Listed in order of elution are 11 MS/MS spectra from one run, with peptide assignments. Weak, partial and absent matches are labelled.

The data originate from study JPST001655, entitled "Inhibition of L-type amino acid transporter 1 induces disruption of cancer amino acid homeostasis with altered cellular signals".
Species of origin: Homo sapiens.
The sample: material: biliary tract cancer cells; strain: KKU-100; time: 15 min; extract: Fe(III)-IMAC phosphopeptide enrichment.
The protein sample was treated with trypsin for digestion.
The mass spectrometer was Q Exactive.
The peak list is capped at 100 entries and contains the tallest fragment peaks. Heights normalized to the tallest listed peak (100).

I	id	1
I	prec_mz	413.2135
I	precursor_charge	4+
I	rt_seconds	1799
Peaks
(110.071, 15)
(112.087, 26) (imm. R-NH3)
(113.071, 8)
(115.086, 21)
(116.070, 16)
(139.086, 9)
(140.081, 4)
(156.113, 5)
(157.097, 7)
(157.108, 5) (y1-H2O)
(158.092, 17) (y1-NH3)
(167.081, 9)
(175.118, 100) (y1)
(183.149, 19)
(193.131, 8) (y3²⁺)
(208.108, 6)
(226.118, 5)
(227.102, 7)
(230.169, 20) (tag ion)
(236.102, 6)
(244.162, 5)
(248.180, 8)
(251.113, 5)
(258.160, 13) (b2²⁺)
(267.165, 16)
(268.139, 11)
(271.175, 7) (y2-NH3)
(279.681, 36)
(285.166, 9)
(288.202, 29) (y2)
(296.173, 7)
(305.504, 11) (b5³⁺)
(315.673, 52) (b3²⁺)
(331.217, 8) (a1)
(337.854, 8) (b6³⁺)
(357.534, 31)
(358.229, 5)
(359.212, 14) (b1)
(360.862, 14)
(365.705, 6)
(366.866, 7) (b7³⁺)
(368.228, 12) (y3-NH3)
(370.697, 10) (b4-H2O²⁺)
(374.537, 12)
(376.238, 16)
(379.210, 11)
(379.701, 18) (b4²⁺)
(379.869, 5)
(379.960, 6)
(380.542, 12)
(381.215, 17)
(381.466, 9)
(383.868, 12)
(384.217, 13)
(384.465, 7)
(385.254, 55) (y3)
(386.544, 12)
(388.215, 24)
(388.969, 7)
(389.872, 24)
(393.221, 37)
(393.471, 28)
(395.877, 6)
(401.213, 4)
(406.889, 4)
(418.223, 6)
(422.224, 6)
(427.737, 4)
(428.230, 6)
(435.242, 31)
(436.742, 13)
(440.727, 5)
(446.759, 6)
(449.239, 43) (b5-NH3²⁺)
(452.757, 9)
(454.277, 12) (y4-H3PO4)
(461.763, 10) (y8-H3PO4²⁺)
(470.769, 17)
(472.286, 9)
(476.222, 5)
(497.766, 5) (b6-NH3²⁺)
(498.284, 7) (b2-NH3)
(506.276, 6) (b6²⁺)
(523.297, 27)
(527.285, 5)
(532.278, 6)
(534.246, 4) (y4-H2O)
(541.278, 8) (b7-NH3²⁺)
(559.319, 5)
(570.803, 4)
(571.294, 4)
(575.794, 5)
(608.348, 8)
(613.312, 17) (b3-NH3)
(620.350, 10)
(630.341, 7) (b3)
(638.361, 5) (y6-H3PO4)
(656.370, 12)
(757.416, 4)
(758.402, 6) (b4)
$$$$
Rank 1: [TMT6plex]-ERDQRPSS[Phospho]PIR
Est. probability: 0.60
Competing matches: [TMT6plex]-ERDQRPS[Phospho]SPIR (0.35)
The peaks do not settle the modification site.
Protein's organism: Homo sapiens

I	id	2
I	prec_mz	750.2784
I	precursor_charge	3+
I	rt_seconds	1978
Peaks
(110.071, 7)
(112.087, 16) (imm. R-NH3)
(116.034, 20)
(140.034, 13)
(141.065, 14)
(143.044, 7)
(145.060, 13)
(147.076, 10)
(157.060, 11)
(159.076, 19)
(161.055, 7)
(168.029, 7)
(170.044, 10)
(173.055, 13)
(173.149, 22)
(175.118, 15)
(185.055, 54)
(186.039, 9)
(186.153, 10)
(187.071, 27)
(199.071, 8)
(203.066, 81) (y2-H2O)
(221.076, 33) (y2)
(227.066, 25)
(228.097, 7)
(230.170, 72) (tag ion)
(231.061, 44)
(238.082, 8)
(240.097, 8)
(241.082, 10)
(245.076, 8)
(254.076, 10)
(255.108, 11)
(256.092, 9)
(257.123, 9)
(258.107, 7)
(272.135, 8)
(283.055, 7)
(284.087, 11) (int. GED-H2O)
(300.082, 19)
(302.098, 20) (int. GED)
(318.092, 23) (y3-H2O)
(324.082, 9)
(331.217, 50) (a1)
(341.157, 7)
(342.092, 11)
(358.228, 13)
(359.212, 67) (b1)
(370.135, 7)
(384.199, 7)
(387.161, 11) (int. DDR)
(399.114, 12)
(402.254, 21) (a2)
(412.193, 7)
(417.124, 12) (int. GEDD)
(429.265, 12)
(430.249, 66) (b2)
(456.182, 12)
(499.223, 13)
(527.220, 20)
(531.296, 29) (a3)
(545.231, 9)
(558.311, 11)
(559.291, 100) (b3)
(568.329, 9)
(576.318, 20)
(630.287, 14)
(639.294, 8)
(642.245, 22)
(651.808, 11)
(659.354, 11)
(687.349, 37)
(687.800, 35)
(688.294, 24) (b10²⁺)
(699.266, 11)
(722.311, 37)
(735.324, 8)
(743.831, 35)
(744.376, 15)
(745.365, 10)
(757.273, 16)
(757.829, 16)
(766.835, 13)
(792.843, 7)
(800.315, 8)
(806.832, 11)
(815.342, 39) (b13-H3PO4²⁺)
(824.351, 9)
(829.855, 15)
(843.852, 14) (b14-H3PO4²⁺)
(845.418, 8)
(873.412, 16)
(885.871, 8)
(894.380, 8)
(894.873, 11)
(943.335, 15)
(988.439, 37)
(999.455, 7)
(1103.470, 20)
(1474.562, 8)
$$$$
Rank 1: [TMT6plex]-EAEEGEDDRDS[Phospho]ANGEDDS
Est. probability: 0.90
Competing matches: n/a
Share of listed intensity explained: 37%
Protein's organism: Homo sapiens

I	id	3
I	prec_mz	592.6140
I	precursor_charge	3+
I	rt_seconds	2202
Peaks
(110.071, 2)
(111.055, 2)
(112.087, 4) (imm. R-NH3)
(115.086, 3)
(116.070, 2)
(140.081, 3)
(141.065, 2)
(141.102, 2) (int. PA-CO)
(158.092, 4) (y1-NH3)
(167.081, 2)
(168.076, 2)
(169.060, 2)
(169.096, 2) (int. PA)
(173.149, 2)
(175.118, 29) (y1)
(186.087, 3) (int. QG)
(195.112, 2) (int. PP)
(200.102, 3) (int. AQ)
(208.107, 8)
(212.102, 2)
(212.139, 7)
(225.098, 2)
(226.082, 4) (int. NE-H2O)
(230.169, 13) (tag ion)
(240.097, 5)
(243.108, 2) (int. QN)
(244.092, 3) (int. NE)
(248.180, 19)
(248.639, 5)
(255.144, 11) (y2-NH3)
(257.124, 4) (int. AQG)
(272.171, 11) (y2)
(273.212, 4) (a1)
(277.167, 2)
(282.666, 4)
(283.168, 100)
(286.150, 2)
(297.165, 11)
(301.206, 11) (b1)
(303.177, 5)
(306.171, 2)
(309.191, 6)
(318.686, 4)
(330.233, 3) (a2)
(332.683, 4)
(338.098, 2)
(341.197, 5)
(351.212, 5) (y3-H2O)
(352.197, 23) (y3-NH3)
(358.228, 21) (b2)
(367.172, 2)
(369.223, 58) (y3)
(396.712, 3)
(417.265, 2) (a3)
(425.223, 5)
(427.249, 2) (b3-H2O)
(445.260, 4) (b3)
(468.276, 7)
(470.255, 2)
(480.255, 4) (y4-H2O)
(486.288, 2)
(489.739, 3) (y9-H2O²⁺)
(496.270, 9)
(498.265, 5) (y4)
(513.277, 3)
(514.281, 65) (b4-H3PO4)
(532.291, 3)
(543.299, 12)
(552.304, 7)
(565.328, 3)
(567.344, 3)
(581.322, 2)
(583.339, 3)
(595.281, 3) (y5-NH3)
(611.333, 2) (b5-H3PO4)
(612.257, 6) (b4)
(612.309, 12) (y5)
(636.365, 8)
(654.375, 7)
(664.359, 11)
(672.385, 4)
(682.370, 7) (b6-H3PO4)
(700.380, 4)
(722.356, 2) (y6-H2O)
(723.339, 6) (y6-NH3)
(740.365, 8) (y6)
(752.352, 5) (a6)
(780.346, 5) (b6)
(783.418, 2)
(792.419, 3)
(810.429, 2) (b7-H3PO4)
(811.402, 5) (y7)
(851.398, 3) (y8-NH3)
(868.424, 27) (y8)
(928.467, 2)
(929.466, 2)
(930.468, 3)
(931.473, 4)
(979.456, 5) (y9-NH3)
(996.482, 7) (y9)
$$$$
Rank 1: [TMT6plex]-AGSS[Phospho]PAQGAQNEPPR
Est. probability: 0.98
Competing matches: n/a
Share of listed intensity explained: 55%
Protein's organism: Homo sapiens

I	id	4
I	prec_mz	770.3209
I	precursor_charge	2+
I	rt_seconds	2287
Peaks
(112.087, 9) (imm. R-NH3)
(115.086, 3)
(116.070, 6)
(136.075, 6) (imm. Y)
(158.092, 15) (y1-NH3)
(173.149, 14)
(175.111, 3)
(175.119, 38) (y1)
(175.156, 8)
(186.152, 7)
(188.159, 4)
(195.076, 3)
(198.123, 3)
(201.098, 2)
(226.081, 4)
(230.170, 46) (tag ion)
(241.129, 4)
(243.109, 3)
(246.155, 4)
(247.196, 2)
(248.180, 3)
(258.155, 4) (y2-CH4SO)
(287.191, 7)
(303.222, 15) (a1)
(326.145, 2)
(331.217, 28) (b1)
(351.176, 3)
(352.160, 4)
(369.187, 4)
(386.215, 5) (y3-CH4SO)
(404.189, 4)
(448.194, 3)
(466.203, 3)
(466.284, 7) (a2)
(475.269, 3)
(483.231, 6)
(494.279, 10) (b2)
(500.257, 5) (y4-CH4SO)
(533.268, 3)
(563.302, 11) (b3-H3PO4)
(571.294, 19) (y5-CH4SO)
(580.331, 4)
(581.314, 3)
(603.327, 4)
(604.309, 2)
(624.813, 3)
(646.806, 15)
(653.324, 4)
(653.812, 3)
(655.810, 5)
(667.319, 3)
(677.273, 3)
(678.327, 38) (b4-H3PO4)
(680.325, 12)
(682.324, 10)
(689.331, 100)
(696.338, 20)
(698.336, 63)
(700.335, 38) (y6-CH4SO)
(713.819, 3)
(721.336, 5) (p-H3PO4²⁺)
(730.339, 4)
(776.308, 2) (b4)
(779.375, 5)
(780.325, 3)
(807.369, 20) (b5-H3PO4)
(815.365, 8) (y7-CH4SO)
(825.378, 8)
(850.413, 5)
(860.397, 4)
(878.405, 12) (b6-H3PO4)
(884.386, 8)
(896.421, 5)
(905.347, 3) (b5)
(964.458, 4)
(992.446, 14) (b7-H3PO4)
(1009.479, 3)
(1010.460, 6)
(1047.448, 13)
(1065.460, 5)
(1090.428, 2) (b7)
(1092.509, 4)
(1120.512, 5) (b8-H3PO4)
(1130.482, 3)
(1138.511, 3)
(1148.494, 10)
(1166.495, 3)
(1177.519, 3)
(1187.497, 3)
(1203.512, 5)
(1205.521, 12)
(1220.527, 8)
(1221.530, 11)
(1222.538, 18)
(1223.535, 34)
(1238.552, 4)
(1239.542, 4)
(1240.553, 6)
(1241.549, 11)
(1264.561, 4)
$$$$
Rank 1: [TMT6plex]-TYS[Phospho]DEANQM[Oxidation]R
Est. probability: 0.99
Competing matches: n/a
Share of listed intensity explained: 38%
Protein's organism: Homo sapiens

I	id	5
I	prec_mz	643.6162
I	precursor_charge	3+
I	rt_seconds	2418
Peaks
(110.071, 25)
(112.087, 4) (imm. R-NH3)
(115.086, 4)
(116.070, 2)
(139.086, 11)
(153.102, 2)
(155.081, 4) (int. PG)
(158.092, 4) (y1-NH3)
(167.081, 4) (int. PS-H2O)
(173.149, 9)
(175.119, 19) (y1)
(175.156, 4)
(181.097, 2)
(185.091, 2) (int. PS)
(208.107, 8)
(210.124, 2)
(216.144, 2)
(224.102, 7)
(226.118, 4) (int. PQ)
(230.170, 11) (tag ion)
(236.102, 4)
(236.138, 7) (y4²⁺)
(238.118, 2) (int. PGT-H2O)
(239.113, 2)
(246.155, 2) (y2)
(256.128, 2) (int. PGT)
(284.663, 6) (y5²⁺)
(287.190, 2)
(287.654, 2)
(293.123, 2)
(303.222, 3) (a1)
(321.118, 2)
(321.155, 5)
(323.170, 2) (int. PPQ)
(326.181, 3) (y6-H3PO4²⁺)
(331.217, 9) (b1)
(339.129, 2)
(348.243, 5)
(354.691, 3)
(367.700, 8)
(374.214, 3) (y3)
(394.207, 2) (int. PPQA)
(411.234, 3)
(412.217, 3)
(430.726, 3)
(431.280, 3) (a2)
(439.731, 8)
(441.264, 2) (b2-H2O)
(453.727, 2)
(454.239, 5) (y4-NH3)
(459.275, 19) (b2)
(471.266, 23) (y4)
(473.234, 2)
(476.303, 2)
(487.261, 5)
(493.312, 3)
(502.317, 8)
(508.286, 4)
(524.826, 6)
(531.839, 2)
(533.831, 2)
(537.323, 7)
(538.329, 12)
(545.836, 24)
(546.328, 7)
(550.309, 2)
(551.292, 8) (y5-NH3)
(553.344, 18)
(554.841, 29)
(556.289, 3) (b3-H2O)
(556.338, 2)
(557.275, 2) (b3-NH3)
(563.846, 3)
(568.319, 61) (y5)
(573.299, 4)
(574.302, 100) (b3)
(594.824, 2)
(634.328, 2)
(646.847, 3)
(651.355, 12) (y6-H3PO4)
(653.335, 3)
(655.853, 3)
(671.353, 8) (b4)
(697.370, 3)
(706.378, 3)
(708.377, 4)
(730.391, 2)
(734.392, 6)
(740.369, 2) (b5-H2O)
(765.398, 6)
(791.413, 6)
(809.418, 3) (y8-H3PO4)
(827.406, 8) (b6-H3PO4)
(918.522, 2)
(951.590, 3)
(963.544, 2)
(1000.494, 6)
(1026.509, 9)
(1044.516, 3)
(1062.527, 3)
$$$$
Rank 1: [TMT6plex]-TQDPSS[Phospho]PGTT[Phospho]PPQAR
Est. probability: 0.70
Competing matches: [TMT6plex]-TQDPS[Phospho]SPGTT[Phospho]PPQAR (0.25)
The peaks do not settle the modification site.
Protein's organism: Homo sapiens

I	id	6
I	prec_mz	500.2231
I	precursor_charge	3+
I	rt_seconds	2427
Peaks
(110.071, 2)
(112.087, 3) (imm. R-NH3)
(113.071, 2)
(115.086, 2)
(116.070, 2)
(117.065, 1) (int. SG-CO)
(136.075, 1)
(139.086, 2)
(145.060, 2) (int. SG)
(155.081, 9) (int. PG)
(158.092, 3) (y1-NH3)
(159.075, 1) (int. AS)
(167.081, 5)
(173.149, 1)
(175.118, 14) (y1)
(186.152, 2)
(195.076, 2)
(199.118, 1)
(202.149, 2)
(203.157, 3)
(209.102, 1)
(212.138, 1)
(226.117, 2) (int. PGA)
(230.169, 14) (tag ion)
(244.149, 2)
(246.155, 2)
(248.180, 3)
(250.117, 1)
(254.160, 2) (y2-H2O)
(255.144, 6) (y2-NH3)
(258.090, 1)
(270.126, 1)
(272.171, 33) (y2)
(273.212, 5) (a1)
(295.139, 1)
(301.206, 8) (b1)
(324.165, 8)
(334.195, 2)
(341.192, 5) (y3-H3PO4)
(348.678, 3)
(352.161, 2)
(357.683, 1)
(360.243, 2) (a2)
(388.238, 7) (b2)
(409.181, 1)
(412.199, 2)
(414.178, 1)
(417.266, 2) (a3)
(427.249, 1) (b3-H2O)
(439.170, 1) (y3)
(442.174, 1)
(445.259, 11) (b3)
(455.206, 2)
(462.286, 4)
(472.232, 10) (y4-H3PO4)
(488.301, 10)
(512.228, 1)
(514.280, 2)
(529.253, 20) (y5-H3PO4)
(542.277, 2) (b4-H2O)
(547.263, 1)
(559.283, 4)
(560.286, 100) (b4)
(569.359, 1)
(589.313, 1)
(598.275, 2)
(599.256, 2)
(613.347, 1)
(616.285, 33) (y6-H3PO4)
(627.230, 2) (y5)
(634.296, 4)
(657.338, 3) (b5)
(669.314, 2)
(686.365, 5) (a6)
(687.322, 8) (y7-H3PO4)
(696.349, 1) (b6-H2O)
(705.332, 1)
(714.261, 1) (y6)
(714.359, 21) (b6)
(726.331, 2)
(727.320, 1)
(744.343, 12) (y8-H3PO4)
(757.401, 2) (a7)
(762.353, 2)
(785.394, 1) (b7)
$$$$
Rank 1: [TMT6plex]-ASGDPGASGMS[Phospho]PR
Est. probability: 0.99
Competing matches: n/a
Share of listed intensity explained: 77%
Protein's organism: Homo sapiens

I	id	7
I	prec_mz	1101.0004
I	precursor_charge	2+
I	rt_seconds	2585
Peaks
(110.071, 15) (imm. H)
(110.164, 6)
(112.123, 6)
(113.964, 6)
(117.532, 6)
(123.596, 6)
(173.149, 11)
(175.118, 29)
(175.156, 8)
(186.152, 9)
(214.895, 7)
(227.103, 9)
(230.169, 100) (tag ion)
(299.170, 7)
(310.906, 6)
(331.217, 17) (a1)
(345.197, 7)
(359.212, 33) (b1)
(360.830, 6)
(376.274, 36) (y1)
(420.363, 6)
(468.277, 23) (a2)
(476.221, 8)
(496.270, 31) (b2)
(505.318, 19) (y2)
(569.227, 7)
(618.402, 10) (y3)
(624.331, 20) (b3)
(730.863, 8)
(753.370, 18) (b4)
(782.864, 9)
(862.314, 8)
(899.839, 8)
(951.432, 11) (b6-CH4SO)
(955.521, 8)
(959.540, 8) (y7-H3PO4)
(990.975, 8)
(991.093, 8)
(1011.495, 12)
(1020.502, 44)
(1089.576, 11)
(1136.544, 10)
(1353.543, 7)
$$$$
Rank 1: [TMT6plex]-EHQEM[Oxidation]DEGSQS[Phospho]LEK[TMT6plex]
Est. probability: 0.50
Competing matches: [TMT6plex]-EHQEM[Oxidation]DEGS[Phospho]QSLEK[TMT6plex] (0.50)
The peaks do not settle the modification site.
Protein's organism: Homo sapiens

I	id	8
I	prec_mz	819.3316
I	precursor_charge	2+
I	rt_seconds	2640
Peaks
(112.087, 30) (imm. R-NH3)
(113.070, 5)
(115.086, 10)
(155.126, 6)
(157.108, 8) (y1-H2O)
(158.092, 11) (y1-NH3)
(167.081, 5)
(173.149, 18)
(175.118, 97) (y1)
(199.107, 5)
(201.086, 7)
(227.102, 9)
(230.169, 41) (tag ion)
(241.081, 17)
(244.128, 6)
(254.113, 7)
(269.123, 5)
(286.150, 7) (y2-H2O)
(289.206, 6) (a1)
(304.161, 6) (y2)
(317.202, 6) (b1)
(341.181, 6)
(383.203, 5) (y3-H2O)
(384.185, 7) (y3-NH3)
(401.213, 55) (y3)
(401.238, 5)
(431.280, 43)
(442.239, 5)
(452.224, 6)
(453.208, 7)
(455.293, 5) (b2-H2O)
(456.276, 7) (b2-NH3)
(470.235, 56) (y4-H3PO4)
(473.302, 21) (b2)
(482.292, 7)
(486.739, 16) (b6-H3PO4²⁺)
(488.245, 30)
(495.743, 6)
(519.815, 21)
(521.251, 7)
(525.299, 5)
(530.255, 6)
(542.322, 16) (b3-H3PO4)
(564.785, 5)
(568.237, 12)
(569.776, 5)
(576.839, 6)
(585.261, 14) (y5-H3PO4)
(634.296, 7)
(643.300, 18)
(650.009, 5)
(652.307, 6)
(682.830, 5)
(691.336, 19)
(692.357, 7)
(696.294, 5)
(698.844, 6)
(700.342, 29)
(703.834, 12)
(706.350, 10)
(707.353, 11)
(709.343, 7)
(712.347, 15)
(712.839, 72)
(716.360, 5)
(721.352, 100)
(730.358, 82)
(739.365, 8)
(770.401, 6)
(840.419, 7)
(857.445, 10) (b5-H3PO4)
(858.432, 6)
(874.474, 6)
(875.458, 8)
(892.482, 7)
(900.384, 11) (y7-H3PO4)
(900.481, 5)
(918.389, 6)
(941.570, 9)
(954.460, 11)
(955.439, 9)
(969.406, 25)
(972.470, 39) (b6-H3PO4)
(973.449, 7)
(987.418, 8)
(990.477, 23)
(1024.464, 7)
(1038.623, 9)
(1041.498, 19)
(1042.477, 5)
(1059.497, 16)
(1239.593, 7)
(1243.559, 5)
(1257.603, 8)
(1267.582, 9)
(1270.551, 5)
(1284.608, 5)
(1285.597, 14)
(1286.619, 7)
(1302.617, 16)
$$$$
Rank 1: [TMT6plex]-SRS[Phospho]WEDS[Phospho]PER
Est. probability: 0.98
Competing matches: n/a
Share of listed intensity explained: 32%
Protein's organism: Homo sapiens

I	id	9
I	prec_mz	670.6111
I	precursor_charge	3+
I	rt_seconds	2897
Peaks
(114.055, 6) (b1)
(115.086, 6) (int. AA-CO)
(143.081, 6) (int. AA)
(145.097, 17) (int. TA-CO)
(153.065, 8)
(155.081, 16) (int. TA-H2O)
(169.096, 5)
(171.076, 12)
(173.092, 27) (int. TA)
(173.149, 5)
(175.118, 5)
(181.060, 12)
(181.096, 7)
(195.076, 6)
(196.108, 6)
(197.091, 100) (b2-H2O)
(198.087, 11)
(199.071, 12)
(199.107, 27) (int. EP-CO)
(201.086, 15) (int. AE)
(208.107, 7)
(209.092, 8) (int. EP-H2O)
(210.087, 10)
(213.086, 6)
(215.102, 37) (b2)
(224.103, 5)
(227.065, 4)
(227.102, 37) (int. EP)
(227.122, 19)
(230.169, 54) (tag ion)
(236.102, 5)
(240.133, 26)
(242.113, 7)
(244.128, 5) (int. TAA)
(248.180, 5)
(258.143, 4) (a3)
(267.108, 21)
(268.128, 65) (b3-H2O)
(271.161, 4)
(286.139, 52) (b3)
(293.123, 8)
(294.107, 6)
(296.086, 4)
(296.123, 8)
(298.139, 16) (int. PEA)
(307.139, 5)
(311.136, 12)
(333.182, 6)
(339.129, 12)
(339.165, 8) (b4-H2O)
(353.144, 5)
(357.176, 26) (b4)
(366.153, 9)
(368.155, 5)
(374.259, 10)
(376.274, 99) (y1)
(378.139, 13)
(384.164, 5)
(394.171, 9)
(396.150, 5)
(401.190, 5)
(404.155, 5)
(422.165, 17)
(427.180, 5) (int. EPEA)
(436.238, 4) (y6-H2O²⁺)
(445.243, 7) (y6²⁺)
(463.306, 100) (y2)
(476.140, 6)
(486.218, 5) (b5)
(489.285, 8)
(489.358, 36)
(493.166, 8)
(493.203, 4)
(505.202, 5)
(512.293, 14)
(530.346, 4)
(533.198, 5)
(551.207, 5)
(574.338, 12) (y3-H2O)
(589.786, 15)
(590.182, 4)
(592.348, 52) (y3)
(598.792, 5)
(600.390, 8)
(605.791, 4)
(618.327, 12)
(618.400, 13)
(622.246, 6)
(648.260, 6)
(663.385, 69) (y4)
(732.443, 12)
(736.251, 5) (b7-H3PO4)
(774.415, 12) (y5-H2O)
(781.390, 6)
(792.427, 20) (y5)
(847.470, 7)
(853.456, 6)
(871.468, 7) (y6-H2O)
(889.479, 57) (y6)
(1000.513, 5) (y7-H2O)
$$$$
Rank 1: [Acetyl]-ATAAET[Phospho]S[Phospho]ASEPEAESK[TMT6plex]
Est. probability: 0.55
Competing matches: [Acetyl]-ATAAETS[Phospho]AS[Phospho]EPEAESK[TMT6plex] (0.25); [Acetyl]-ATAAET[Phospho]SAS[Phospho]EPEAESK[TMT6plex] (0.20)
The peaks do not settle the modification site.
Protein's organism: Homo sapiens

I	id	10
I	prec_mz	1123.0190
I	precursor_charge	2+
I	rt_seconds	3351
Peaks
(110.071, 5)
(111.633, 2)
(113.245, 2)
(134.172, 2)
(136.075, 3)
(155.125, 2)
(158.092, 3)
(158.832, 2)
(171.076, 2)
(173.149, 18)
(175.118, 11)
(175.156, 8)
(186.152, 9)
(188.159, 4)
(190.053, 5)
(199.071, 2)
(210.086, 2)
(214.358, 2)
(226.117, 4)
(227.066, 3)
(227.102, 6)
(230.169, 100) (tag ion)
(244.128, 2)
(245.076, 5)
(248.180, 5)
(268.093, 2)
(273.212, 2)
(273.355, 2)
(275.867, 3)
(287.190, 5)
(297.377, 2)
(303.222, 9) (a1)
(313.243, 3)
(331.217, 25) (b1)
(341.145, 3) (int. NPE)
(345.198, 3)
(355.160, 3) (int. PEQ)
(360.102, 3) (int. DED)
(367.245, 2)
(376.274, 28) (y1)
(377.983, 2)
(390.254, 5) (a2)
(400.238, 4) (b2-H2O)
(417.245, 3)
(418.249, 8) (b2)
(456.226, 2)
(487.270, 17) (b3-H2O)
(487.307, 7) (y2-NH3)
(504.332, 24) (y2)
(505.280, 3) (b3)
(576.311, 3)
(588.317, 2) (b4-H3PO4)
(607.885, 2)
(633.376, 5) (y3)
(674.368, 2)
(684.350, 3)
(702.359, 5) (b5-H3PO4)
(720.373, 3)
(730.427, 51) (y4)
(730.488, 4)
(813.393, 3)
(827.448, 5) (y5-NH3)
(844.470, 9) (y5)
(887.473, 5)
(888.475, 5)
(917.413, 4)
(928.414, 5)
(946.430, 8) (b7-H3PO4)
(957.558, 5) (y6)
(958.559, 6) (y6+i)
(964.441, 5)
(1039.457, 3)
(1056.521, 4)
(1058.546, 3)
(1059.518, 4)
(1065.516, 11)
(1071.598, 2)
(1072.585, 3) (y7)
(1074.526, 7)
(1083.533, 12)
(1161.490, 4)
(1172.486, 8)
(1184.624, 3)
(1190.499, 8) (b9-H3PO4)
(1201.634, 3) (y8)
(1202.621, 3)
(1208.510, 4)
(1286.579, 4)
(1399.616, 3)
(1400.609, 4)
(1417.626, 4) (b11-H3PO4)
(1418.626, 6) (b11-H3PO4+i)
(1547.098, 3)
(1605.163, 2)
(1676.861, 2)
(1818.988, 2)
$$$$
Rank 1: [TMT6plex]-TSST[Phospho]NEDEDLNPEQK[TMT6plex]
Est. probability: 0.85
Competing matches: [TMT6plex]-TSS[Phospho]TNEDEDLNPEQK[TMT6plex] (0.10)
The peaks do not settle the modification site.
Share of listed intensity explained: 57%
Protein's organism: Homo sapiens

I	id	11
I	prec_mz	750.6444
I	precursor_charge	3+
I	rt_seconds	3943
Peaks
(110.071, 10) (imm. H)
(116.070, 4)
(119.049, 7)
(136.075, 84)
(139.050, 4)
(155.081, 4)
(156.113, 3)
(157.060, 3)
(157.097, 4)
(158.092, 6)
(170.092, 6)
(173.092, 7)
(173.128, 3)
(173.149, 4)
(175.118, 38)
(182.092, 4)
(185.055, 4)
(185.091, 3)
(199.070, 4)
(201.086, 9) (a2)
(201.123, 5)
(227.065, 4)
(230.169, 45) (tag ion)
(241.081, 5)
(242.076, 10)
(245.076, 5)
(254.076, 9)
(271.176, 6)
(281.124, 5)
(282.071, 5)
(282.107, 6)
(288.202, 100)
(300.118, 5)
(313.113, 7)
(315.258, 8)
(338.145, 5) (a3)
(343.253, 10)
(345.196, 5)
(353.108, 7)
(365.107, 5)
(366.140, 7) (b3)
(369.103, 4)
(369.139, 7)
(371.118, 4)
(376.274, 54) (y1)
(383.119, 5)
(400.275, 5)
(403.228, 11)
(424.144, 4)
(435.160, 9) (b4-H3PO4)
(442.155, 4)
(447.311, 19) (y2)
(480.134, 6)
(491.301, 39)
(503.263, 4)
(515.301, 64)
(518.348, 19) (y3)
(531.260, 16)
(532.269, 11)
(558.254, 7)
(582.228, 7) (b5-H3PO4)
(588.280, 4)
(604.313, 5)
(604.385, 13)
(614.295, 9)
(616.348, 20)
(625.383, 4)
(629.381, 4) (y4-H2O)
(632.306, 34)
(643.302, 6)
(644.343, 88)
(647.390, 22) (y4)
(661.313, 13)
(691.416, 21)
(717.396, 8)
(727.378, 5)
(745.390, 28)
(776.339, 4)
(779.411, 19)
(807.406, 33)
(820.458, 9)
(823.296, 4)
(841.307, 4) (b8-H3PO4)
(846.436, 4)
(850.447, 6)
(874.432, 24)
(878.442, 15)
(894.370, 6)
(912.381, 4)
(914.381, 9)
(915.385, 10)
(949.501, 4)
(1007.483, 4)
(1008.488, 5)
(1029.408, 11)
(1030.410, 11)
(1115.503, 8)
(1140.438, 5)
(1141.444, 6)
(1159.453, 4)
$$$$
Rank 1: [Acetyl]-ADHS[Phospho]FSDGVPS[Phospho]DSVEAAK[TMT6plex]
Est. probability: 0.35
Competing matches: [Acetyl]-ADHS[Phospho]FSDGVPSDS[Phospho]VEAAK[TMT6plex] (0.25); [Acetyl]-ADHSFS[Phospho]DGVPS[Phospho]DSVEAAK[TMT6plex] (0.10); [Acetyl]-ADHSFS[Phospho]DGVPSDS[Phospho]VEAAK[TMT6plex] (0.10); something unlisted (0.20)
The peaks do not settle the modification site.
Protein's organism: Homo sapiens